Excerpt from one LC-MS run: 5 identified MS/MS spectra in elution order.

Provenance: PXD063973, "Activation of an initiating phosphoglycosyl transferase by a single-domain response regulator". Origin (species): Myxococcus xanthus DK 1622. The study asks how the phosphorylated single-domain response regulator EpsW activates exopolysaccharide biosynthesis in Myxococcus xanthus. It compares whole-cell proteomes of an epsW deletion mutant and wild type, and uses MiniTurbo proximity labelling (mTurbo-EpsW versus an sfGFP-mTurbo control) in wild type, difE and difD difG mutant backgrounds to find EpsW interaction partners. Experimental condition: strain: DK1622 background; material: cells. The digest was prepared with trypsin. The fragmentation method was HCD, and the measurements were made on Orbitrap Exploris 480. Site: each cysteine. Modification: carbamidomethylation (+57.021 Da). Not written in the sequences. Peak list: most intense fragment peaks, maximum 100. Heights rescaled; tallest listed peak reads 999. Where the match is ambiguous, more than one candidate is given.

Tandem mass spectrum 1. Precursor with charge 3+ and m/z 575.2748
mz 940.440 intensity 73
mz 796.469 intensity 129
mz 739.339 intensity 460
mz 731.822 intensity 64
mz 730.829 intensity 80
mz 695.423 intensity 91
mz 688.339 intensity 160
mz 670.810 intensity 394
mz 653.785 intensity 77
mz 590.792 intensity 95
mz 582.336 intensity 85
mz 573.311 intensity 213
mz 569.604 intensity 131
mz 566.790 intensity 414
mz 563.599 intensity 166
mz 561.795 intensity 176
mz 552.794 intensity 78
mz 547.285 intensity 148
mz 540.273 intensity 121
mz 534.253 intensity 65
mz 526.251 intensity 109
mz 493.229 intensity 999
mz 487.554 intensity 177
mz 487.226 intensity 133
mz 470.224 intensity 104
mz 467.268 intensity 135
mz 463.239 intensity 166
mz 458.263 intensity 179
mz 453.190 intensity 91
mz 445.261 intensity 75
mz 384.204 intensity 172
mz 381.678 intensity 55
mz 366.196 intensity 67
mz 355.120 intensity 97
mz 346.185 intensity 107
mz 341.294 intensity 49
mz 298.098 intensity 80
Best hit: FVHCIQNHDQVGNR (confident)
Monoisotopic mass: 1722.8009 Da
Organism: Myxococcus xanthus
Measured neutral mass: 1722.803 Da
Peak identities:
346.185 y3
366.196 b3-H2O
384.204 b3
470.224 y8++
493.229 y12+++
526.251 y13+++
534.253 y9++
569.604 parent-NH3+++
573.311 y5
590.792 y10++
670.810 y11++
688.339 y6
730.829 y12-NH3++
739.339 y12++

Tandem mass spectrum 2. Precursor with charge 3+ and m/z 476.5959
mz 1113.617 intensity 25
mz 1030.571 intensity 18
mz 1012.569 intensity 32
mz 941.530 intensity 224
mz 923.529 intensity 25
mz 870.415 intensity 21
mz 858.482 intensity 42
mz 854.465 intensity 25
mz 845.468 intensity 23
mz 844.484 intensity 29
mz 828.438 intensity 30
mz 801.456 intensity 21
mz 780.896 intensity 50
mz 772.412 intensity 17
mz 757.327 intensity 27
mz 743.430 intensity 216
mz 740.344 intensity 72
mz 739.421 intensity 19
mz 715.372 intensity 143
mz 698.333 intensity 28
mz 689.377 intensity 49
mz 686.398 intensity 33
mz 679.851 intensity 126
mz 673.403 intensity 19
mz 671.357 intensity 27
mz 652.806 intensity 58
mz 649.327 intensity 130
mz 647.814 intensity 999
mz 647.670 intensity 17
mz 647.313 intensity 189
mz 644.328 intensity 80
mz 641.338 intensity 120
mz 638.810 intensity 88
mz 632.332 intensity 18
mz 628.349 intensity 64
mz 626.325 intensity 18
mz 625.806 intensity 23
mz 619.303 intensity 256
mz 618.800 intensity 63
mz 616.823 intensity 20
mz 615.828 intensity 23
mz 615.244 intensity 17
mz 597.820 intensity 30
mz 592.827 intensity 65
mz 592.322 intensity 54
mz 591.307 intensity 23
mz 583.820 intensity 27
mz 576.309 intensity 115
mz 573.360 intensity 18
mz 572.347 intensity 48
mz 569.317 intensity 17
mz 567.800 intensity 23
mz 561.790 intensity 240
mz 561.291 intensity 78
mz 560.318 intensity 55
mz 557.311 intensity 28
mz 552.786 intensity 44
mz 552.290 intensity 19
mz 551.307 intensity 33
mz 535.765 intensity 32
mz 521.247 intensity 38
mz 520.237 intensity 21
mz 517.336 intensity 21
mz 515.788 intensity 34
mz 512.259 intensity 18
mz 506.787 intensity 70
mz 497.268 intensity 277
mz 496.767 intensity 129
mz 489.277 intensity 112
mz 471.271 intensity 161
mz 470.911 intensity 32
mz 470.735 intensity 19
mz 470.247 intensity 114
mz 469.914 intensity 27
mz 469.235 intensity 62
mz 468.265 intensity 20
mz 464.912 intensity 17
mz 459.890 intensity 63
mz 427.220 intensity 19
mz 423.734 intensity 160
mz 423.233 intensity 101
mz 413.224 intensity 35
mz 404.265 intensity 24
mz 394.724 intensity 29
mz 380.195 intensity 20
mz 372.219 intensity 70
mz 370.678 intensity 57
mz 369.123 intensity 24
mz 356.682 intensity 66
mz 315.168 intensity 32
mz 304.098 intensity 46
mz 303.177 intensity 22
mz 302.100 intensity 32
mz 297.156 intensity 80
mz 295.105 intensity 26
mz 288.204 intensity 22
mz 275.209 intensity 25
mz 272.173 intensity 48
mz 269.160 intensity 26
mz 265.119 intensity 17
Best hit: ATAATAPTPEELKK (confident)
Monoisotopic mass: 1426.7668 Da
Organism: Myxococcus xanthus
Measured neutral mass: 1426.766 Da
Peak identities:
275.209 y2
297.156 b4-H2O
315.168 b4
372.219 y6++
471.271 y8++
506.787 y9++
517.336 y4
557.311 y10++
583.820 y11-H2O++
592.827 y11++
628.349 y12++
632.332 b13-H2O++
641.338 b13++
743.430 y6
844.484 y7
923.529 y8-H2O
941.530 y8
1012.569 y9
1113.617 y10
Probably co-isolated: AAYEHGQLANVTR (3+, m/z 477.24): y4 489.277, y5 560.318, y6 673.403, b7 757.327, y7 801.456, y8 858.482, b8 870.415

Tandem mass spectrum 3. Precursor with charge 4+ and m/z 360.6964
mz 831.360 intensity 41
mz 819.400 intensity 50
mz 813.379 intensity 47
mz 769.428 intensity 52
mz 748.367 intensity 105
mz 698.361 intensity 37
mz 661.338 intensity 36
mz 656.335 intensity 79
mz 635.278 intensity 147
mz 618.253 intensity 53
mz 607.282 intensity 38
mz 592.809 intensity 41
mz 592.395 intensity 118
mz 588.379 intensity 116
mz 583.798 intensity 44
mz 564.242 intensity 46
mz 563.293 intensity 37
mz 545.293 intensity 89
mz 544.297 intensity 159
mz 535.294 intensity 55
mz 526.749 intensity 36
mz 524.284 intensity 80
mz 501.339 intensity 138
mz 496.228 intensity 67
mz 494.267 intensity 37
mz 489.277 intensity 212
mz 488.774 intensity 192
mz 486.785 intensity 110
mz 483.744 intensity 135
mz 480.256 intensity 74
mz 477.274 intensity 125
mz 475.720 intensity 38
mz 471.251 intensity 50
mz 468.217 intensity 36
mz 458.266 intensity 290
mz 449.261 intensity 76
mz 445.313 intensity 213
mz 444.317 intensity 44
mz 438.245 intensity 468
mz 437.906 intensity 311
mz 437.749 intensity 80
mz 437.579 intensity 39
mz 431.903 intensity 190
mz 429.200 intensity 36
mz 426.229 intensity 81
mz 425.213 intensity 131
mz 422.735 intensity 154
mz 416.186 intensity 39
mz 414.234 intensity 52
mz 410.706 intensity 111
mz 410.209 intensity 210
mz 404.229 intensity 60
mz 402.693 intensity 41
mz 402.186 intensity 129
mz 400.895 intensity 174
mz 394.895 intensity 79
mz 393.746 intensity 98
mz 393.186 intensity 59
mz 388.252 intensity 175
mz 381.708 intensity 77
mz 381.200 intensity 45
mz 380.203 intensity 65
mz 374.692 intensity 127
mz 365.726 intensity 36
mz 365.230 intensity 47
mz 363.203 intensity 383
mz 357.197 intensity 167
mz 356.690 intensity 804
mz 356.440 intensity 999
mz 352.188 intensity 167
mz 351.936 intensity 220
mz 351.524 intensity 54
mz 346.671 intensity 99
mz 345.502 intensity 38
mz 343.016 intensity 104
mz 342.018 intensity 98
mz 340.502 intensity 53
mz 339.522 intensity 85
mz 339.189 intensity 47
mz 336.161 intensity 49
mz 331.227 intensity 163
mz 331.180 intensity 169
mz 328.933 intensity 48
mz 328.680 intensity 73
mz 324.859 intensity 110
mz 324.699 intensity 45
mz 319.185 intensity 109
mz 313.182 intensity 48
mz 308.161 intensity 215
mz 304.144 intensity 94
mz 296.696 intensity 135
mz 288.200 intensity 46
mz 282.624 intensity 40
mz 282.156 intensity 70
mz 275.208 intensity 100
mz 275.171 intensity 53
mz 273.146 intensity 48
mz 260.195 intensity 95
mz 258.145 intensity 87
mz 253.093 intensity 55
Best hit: [Gln->pyro-Glu]-QQLDKDHFGIKK (confident)
Monoisotopic mass: 1438.7569 Da
Measured neutral mass: 1438.756 Da
Peak identities:
275.208 y2
282.156 y7+++
296.696 y5++
324.859 y8+++
336.161 b3-NH3
356.440 parent-NH3++++
356.690 parent-NH3++++ isotope
363.203 y9+++
365.230 y6++
400.895 y10+++
416.186 b7-NH3++
422.735 y7++
445.313 y4
468.217 b4
486.785 y8++
526.749 b9++
535.294 y9-H2O++
544.297 y9++
831.360 b7-NH3

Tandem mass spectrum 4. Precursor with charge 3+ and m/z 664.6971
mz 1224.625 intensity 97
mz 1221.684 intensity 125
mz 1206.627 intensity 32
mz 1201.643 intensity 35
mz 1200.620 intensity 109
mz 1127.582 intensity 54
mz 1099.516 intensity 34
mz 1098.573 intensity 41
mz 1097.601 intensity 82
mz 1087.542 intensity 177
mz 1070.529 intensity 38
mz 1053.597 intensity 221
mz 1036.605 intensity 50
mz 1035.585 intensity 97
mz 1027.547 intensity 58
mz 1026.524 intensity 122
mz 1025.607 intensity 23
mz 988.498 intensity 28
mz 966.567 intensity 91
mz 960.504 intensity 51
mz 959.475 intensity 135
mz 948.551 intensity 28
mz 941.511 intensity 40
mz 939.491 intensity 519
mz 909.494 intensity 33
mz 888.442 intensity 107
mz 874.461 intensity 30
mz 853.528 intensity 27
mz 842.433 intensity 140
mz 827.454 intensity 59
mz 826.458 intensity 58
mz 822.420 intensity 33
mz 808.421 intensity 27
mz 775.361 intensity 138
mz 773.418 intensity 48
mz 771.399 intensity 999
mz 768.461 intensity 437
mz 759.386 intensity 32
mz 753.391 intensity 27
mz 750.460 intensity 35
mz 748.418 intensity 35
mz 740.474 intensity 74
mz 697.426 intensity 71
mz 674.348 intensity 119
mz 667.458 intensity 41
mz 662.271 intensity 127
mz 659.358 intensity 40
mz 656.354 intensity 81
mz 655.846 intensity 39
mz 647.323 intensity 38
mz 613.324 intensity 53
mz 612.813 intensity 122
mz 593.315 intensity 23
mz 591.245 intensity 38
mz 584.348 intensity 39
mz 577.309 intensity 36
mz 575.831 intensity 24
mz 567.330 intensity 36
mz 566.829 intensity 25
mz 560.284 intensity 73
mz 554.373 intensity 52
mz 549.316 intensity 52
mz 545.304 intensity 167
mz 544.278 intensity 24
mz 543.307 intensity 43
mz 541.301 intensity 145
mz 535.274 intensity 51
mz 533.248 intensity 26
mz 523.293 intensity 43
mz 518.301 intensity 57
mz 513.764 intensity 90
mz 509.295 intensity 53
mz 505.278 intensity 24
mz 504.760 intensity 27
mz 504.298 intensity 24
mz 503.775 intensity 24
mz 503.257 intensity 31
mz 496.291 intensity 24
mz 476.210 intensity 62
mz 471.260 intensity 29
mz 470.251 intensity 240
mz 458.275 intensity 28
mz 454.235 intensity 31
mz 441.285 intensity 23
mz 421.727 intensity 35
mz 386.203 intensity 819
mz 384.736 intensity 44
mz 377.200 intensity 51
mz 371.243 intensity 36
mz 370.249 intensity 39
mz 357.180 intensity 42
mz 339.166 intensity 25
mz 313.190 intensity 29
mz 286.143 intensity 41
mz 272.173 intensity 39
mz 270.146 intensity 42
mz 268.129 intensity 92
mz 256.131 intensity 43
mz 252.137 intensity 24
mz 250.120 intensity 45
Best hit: KVPATSLAPTSPAPESSPVR (confident)
Monoisotopic mass: 1991.0688 Da
Organism: Myxococcus xanthus
Measured neutral mass: 1991.069 Da
Peak identities:
252.137 PAT-H2O internal
256.131 SPA internal
268.129 PTS-H2O internal
270.146 PAT internal
286.143 PTS internal
357.180 PATS internal
371.243 y3
377.200 y7-H2O++
384.736 b8++
386.203 y7++
421.727 y8++
458.275 y4
470.251 y9++
504.760 y10-H2O++
513.764 y10++
518.301 b11-H2O++
541.301 PATSLA internal
545.304 y5
566.829 b12-H2O++
575.831 b12++
584.348 b6
612.813 y12++
674.348 y6
697.426 b7
740.474 a8
750.460 b8-H2O
753.391 y7-H2O
759.386 b16-NH3++
768.461 b8
771.399 y7
842.433 y8
874.461 y18-NH3++
909.494 b19++
939.491 y9
948.551 b10-H2O
966.567 b10
1025.607 a11
1026.524 y10
1035.585 b11-H2O
1053.597 b11
1127.582 y11
1206.627 y12-H2O
1221.684 b13
1224.625 y12

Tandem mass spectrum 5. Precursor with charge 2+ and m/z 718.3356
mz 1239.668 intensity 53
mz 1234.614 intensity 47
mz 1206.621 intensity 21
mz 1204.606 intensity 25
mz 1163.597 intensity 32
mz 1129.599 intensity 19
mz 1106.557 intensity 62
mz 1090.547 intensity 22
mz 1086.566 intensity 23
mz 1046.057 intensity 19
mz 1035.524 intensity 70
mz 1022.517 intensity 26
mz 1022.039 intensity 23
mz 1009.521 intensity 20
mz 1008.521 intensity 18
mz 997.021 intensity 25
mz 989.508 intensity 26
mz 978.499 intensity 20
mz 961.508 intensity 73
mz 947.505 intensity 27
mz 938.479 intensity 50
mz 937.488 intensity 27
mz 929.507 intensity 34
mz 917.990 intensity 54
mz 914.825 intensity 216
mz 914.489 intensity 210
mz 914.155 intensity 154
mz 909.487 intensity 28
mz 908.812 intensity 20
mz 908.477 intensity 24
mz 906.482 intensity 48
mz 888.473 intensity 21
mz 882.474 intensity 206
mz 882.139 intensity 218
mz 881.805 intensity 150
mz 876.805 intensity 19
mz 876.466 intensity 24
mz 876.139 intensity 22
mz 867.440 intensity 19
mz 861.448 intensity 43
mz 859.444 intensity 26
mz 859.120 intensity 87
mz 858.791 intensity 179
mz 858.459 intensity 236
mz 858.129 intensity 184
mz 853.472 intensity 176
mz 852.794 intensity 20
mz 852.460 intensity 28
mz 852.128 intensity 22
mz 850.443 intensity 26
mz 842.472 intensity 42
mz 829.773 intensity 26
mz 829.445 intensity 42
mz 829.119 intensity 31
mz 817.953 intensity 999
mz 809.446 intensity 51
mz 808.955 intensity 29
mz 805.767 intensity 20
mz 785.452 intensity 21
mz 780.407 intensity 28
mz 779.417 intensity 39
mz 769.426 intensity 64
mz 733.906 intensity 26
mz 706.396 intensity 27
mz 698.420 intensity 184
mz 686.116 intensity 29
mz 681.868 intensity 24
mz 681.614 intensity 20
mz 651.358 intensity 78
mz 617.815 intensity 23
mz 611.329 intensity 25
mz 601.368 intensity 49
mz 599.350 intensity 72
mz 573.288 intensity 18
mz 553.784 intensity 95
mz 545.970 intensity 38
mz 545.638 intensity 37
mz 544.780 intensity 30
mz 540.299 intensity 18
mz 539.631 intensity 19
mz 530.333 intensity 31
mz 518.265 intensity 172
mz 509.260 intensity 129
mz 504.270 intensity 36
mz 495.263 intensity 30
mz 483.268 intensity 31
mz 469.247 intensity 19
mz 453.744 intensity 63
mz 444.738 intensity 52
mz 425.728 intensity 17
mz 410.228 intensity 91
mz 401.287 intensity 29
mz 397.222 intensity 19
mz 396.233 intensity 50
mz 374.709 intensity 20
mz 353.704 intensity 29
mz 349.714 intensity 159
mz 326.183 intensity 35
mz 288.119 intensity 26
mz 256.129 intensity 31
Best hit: CANTQFDPEVVR (probable)
Monoisotopic mass: 1434.6562 Da
Organism: Myxococcus xanthus
Measured neutral mass: 1434.657 Da
Peak identities:
495.263 y8++
599.350 y5
861.448 y7
989.508 y8
1090.547 y9
1204.606 y10
Probably co-isolated: GAPASARPAPASEAPAARPAAASGSPAELLR (4+, m/z 717.88): y3 401.287, y4 530.333, y5 601.368, b7 611.329, y6 698.420, b9 779.417, y7 785.452, y8 842.472, b10 876.466, y9 929.507, b11 947.505, b14 1234.614, y13 1239.668